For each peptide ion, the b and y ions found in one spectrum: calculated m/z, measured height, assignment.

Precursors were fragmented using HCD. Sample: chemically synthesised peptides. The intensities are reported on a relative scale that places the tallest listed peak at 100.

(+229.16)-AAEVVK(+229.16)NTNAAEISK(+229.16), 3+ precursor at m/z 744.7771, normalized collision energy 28
301.207 33 b1
376.276 33 y1
463.308 67 y2
501.287 33 b3
528.845 33 b6(2+)
576.392 67 y3
585.866 33 b7(2+)
636.390 67 b8(2+)
693.411 100 b9(2+)
705.434 33 y4
728.930 100 b10(2+)
764.448 67 b11(2+)
767.454 33 y10(2+)
776.472 67 y5
828.970 100 b12(2+)
885.512 33 b13(2+)

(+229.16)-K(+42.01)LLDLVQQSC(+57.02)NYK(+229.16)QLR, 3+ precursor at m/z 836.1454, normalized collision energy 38
175.119 39 y1
257.184 3 b2(2+)
288.203 6 y2
313.726 3 b3(2+)
371.239 9 b4(2+)
387.263 3 y4(2+)
400.276 71 b1
416.262 10 y3
427.781 3 b5(2+)
468.795 4 y5(2+)
477.315 3 b6(2+)
513.360 42 b2
525.817 5 y6(2+)
605.832 5 y7(2+)
626.444 20 b3
649.348 6 y8(2+)
713.377 9 y9(2+)
741.471 100 b4
773.519 5 y4
777.406 12 y10(2+)
826.941 8 y11(2+)
854.555 56 b5
883.483 28 y12(2+)
936.583 5 y5
940.996 8 y13(2+)
953.623 29 b6
997.538 9 y14(2+)
1046.087 6 b13(2+)
1050.626 4 y6
1054.080 12 y15(2+)
1081.682 8 b7
1110.117 2 b14(2+)
1166.659 11 b15(2+)
1209.740 3 b8
1210.656 6 y7
1297.688 15 y8
1425.747 8 y9
1553.806 7 y10
1652.874 4 y11

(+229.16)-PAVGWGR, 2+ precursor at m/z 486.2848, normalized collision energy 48
175.119 100 y1
232.140 23 y2
323.177 2 y6(2+)
327.223 6 b1
398.260 98 b2
418.220 11 y3
475.241 26 y4
497.328 46 b3
554.350 58 b4
574.310 13 y5
645.347 15 y6

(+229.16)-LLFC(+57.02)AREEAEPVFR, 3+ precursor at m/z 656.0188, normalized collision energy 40
175.119 81 y1
259.658 3 y4(2+)
322.187 15 y2
343.254 39 b1
421.256 4 y3
456.338 50 b2
495.791 8 b6(2+)
518.309 100 y4
560.313 6 b7(2+)
566.791 3 y9(2+)
602.309 6 y10(2+)
603.407 38 b3
624.834 32 b8(2+)
647.351 10 y5
660.353 30 b9(2+)
682.325 4 y11(2+)
718.388 34 y6
724.874 97 b10(2+)
755.859 9 y12(2+)
763.437 23 b4
773.400 32 b11(2+)
812.401 17 y13(2+)
822.935 14 b12(2+)
834.474 10 b5
847.431 25 y7
896.469 8 b13(2+)
976.473 32 y8
1248.661 3 b8
1448.740 6 b10

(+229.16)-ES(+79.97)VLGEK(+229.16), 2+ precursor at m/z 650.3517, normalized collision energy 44
359.213 100 b1
376.276 99 y1
505.318 22 y2
526.211 6 b2
562.340 84 y3
675.424 53 y4
738.364 3 b4
774.492 16 y5

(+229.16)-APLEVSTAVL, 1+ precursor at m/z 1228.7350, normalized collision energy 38
231.170 1 y2
301.207 100 b1
398.260 16 b2
511.344 25 b3
640.387 92 b4
739.455 23 b5
826.487 18 b6
927.535 13 b7
998.572 10 b8
1097.640 3 b9

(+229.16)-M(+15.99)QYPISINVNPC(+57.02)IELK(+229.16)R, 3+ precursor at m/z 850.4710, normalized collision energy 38
175.119 41 y1
323.234 14 y3(2+)
377.206 14 b1
505.264 24 b2
572.839 100 y7(2+)
629.861 38 y8(2+)
645.461 14 y3
668.328 68 b3
679.395 27 y9(2+)
736.416 27 y10(2+)
774.503 16 y4
792.958 16 y11(2+)
836.474 32 y12(2+)
878.464 19 b5
887.588 8 y5
941.543 49 y14(2+)
965.496 27 b6
1023.074 11 y15(2+)
1047.618 11 y6
1078.580 16 b7
1087.104 8 y16(2+)
1144.671 86 y7
1188.147 11 b16(2+)
1258.714 38 y8
1357.782 11 y9
1471.825 14 y10

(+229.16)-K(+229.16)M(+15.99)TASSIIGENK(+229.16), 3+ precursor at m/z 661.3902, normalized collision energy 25
294.218 2 b1(2+)
376.276 10 y1
395.237 10 y5(2+)
418.259 6 b3(2+)
453.778 10 b4(2+)
490.319 23 y2
497.294 10 b5(2+)
540.810 27 b6(2+)
597.352 94 b7(2+)
619.361 19 y3
653.894 100 b8(2+)
676.383 98 y4
682.405 21 b9(2+)
746.926 25 b10(2+)
789.467 50 y5
803.947 6 b11(2+)
902.551 6 y6
989.583 6 y7
1076.615 8 y8
1080.612 2 b6
1147.652 6 y9
1193.696 4 b7

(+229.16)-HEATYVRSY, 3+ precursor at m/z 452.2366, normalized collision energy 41
182.081 6 y1
184.118 18 b1(2+)
248.639 22 b2(2+)
269.113 5 y2
284.158 8 b3(2+)
367.229 100 b1
425.214 9 y3
496.272 36 b2
524.283 36 y4
567.309 11 b3
668.357 5 b4
687.346 23 y5
788.394 13 y6
859.431 3 y7

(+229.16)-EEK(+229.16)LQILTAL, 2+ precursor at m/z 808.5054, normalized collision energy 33
203.139 4 y2
304.187 3 y3
359.213 4 b1
417.271 2 y4
488.255 3 b2
543.832 46 b5(2+)
600.374 75 b6(2+)
656.916 100 b7(2+)
707.440 84 b8(2+)
742.958 52 b9(2+)
845.513 2 b3
958.597 3 b4
1086.656 5 b5
1128.755 2 y8
1199.740 4 b6
1312.824 3 b7

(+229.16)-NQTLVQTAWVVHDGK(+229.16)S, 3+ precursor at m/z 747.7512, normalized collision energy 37
344.213 8 b1
386.711 92 y5(2+)
436.245 17 y6(2+)
463.308 9 y2
472.272 13 b2
485.780 15 y7(2+)
520.329 96 y3
573.319 31 b3
578.819 5 y8(2+)
635.356 100 y4
686.403 91 b4
772.415 99 y5
785.472 75 b5
871.484 71 y6
913.530 33 b6
970.552 25 y7
1014.578 19 b7
1068.602 10 b15(2+)
1085.615 46 b8
1156.631 13 y8
1227.668 6 y9
1271.695 9 b9